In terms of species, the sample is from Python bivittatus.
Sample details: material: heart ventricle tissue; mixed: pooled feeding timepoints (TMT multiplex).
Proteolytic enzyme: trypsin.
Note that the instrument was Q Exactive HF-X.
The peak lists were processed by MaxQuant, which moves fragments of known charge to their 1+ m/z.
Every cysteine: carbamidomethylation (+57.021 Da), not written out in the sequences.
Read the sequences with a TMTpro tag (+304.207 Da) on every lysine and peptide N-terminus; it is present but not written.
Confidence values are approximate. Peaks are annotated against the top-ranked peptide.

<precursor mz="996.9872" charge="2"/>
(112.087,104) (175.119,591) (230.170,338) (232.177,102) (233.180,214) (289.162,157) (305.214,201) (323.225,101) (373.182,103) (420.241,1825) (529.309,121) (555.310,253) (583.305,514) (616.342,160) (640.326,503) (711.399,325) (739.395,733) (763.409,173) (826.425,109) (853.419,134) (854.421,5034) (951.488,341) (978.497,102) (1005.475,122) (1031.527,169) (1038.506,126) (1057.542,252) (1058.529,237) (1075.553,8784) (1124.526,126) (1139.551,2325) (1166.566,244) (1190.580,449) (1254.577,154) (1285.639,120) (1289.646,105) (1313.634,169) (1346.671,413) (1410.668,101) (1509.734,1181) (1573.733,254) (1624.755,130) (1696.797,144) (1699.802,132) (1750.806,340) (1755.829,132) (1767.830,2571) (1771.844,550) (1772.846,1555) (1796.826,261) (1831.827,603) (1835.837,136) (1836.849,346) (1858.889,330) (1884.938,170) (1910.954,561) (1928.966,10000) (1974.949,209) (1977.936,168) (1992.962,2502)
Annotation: 175.119 = y(1) +R; 1139.551 = y(10); 1254.577 = y(11) +D; 1410.668 = y(13) +GV; 1573.733 = y(14) +Y; 420.241 = b(1) +D; 583.305 = b(2) +Y; 640.326 = b(3) +G; 739.395 = b(4) +V; 854.421 = b(5) +D; 1038.506 = b(7) +PS; 1166.566 = b(8) +Q; 1313.634 = b(9) +F; 529.309 = y(5)-CH4SO; 616.342 = y(6)-CH4SO; 763.409 = y(7)-CH4SO; 978.497 = y(9)-CH4SO; 1075.553 = y(10)-CH4SO; 1190.580 = y(11)-CH4SO; 1289.646 = y(12)-CH4SO; 1346.671 = y(13)-CH4SO; 1509.734 = y(14)-CH4SO; 555.310 = a(2); 711.399 = a(4); 826.425 = a(5); 1285.639 = a(9); 1992.962 = precursor; 112.087 = Imm-R-NH3; 305.214 = cleaved tag
Top hit: DYGVDPSQFSGTLM(ox)R - almost certain, 99%
Modifications: oxidation on M14
Formula: C80[13C]7H134N20[15N]2O29S
Monoisotopic mass: 1991.9583 Da
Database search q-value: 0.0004
Protein: Protein phosphatase (PPTC7, A0A9F5MPR5)
Location: 57-71
Organism: Python bivittatus
Observed mass: 1991.960 Da
Order taken from the database: P6-S7, S10-M14